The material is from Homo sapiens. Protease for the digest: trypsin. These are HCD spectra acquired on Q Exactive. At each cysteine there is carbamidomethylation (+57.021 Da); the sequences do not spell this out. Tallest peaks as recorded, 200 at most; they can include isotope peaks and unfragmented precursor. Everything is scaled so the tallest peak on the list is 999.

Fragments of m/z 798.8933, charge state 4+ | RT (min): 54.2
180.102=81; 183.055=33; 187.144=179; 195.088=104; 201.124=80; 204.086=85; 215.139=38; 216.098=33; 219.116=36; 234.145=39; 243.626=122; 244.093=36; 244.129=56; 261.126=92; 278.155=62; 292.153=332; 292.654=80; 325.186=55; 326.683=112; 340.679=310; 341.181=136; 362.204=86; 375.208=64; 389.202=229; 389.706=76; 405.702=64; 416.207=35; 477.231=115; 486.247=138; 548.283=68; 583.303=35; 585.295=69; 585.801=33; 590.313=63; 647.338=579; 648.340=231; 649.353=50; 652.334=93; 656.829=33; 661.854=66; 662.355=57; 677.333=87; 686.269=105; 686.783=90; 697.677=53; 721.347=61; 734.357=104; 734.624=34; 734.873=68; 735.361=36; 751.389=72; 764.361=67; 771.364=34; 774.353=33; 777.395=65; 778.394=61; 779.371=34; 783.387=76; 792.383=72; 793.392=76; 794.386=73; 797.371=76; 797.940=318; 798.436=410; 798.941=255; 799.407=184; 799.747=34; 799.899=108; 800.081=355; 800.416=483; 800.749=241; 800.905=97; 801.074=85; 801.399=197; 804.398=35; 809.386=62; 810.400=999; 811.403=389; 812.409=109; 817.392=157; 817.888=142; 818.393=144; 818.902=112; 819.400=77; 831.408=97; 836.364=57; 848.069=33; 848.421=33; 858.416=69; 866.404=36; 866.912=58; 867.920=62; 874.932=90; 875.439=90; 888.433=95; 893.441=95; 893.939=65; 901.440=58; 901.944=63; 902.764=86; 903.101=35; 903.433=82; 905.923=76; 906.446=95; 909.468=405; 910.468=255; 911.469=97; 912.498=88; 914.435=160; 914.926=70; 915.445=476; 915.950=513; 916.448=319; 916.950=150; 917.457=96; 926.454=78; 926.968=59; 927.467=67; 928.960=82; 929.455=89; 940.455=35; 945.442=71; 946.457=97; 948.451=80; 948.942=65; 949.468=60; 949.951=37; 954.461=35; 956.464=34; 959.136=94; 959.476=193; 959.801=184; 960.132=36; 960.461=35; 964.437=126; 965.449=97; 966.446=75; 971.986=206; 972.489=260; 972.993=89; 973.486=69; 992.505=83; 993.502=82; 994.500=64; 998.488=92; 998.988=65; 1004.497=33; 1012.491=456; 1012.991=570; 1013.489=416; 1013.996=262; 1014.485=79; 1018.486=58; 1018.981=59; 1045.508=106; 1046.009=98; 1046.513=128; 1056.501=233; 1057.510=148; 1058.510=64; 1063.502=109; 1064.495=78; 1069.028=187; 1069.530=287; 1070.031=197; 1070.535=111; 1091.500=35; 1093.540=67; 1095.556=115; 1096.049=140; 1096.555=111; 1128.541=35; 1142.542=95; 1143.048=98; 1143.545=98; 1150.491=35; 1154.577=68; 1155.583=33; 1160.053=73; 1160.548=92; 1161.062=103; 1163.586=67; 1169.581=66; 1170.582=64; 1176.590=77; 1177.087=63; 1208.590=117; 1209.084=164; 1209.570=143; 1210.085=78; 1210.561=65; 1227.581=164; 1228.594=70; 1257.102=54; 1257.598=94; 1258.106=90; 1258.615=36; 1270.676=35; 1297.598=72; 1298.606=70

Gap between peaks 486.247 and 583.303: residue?
The residue mass of proline (P) is 97.053, which matches the gap of 97.056.

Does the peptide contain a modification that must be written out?
Yes, the peptide bears oxidation on M22.

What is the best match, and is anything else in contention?
GHPPPPPPPPEYGPHADSPVLM(ox)VYGLDQSK
Match probability: 99%

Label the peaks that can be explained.
195.088,b2
216.098,int QS
234.145,y2
243.626,b5^2
244.093,int DQ
244.129,b5^2 isotope
261.126,int LM(ox)
292.153,b6^2
292.654,b6^2 isotope
340.679,b7^2
341.181,b7^2 isotope
362.204,y3
389.202,b8^2
389.706,b8^2 isotope
405.702,y7^2
477.231,y4
486.247,b5
583.303,b6
585.295,y10^2
585.801,y10^2 isotope
590.313,y5
647.338,y6
648.340,y6 isotope
777.395,b8
778.394,b8 isotope
792.383,y7-H2O
794.386,p-H2O^4
804.398,b16-H2O^2
810.400,y7
811.403,y7 isotope
812.409,y7 2nd isotope
888.433,y16^2
909.468,y8
910.468,y8 isotope
911.469,y8 2nd isotope
914.435,b18^2
956.464,y18-H2O^2
992.505,y9-CH4SO
993.502,y9-CH4SO isotope
994.500,y9-CH4SO 2nd isotope
1012.491,b20^2
1012.991,b20^2 isotope
1013.489,b20^2 2nd isotope
1013.996,b20^2 3rd isotope
1056.501,y9
1057.510,y9 isotope
1058.510,y9 2nd isotope
1069.028,b21^2
1069.530,b21^2 isotope
1070.031,b21^2 2nd isotope
1070.535,b21^2 3rd isotope
1142.542,b22^2
1143.048,b22^2 isotope
1143.545,b22^2 2nd isotope
1160.053,y21^2
1160.548,y21^2 isotope
1169.581,y10
1170.582,y10 isotope
1208.590,y22^2
1209.084,y22^2 isotope
1257.102,y23^2
1257.598,y23^2 isotope
1258.106,y23^2 2nd isotope
1258.615,y23^2 3rd isotope

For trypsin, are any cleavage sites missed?
There are none.